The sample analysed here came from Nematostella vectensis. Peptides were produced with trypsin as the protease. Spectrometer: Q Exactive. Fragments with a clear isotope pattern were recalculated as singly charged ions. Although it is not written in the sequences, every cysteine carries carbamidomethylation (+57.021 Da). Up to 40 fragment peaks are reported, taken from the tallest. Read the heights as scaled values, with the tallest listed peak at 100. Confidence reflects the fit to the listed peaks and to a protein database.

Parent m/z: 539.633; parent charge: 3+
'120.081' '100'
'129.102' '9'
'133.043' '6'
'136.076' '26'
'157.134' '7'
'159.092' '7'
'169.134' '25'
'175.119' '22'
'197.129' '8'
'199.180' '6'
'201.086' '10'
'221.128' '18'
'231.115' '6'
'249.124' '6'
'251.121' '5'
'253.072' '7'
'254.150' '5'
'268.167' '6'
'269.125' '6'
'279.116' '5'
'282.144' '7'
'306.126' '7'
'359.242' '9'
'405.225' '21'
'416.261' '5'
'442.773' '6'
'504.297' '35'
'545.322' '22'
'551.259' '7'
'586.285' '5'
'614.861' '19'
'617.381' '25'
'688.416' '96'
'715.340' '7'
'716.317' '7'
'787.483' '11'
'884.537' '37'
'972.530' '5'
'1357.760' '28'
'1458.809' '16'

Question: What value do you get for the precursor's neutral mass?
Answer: 1615.877 Da = 3 × (m/z − 1.00728).

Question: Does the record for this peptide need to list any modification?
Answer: No, none.

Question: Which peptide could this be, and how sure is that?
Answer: EAVNATFPVALVMVR 0.99

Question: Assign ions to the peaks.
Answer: [(120.081, "F immonium"), (169.134, "PV-CO internal"), (175.119, "y1"), (197.129, "PV internal"), (201.086, "b2"), (221.128, "TF-CO internal"), (231.115, "VM internal"), (249.124, "TF internal"), (268.167, "PVA internal"), (282.144, "b3-H2O"), (405.225, "y3"), (442.773, "y8++"), (504.297, "y4"), (586.285, "b6"), (617.381, "y5"), (688.416, "y6"), (715.340, "b7-H2O"), (716.317, "b7-NH3"), (787.483, "y7"), (884.537, "y8")]